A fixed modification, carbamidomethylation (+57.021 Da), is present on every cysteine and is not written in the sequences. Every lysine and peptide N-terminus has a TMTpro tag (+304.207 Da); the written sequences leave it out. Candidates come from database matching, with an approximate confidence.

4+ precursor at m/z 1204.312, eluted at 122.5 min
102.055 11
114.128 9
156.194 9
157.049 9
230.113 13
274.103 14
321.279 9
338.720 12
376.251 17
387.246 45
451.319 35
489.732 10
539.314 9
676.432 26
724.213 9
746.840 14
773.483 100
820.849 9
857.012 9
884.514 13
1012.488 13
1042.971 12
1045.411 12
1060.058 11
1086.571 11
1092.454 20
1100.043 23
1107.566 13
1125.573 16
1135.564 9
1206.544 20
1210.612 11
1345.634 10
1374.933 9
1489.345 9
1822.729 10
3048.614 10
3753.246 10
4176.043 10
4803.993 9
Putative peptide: unknown
Neutral mass: 4813.219 Da

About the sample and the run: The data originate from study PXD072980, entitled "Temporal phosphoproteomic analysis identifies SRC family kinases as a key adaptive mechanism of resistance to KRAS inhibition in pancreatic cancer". Species of origin: Homo sapiens. Recorded for this sample: strain: SU.86.86; material: pancreatic cancer cells. Enzymatic digestion was performed using trypsin. The peptide ions were fragmented by HCD; the mass spectrometer was Orbitrap Exploris 480.